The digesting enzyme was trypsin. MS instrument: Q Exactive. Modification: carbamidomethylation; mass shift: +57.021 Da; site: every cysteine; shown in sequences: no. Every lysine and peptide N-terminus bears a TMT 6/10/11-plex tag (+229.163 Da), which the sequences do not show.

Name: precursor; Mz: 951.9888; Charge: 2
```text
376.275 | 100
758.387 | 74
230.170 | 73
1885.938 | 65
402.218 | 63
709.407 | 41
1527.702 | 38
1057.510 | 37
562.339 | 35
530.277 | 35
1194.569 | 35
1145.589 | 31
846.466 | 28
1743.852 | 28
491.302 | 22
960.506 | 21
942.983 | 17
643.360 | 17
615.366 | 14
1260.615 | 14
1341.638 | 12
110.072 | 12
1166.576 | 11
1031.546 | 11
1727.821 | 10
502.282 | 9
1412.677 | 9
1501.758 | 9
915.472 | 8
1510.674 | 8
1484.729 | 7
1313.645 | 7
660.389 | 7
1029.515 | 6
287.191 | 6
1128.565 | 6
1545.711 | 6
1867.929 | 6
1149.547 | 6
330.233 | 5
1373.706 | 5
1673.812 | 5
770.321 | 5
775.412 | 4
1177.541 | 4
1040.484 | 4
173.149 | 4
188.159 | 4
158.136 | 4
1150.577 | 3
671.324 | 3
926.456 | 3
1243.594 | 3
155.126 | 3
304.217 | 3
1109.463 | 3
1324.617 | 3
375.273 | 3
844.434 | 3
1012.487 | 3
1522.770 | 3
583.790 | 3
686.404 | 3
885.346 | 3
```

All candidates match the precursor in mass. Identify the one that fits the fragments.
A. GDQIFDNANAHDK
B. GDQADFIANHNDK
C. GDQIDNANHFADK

(C)
Matched b and y ions per candidate: 11 for A, 9 for B and 22 for C.

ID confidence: secure
Fragment assignments: 110.072 imm H; 230.170 whole tag; 287.191 b1; 376.275 y1; 402.218 b2; 491.302 y2; 502.282 a3; 530.277 b3; 562.339 y3; 615.366 a4; 643.360 b4; 671.324 b10 2+; 709.407 y4; 758.387 b5; 846.466 y5; 942.983 precursor-H2O 2+; 960.506 y6; 1029.515 a8; 1031.546 y7; 1040.484 b8-NH3; 1057.510 b8; 1128.565 y8-NH3; 1145.589 y8; 1166.576 a9; 1177.541 b9-NH3; 1194.569 b9; 1243.594 y9-NH3; 1260.615 y9; 1313.645 a10; 1324.617 b10-NH3; 1341.638 b10; 1373.706 y10; 1412.677 b11; 1484.729 y11-NH3; 1501.758 y11; 1510.674 b12-NH3; 1527.702 b12